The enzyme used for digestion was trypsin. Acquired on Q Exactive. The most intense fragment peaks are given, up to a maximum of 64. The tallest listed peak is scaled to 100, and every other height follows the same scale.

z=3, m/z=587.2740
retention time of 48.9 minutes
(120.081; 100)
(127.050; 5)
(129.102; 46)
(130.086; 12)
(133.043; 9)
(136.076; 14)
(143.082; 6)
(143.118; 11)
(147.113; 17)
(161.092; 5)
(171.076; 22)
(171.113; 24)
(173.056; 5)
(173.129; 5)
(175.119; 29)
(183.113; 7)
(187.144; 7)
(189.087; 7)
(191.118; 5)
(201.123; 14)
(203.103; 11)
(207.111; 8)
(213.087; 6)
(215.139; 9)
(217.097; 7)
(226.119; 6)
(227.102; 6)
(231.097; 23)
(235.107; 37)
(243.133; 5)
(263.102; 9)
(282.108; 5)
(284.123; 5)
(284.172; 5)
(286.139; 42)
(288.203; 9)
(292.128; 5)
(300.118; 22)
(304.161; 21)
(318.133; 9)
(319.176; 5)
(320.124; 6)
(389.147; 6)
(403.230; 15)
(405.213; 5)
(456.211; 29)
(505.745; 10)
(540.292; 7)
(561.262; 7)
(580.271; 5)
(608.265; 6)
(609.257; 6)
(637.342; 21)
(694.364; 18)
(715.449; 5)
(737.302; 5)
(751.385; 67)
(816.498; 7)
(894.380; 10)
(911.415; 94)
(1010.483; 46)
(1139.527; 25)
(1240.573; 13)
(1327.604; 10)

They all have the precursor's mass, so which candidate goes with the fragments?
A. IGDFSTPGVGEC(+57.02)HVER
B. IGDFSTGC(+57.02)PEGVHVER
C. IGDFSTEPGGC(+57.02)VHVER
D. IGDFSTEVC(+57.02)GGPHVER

D

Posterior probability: 99%
Annotated peaks: y1 +R 175.119; y2 +E 304.161; y3 +V 403.230; y4 +H 540.292; y5 +P 637.342; y5^2 319.176; y6 +G 694.364; y7 +G 751.385; y8 +C(+57.02) 911.415; y8^2 456.211; y9 +V 1010.483; y9^2 505.745; y10 +E 1139.527; y11 +T 1240.573; y12 +S 1327.604; b2 +IG 171.113; b3 +D 286.139; y8-NH3 894.380; y10-H2O^2 561.262; a2 143.118; internal ST-CO 161.092; internal ST-H2O 171.076; internal GD 173.056; internal ST 189.087; internal TE-CO 203.103; internal FS-CO 207.111; internal TE-H2O 213.087; internal FS-H2O 217.097; internal TE 231.097; internal FS 235.107; internal DF 263.102; internal GDF 320.124; internal EVC(+57.02) 389.147; imm F 120.081; imm C(cam) 133.043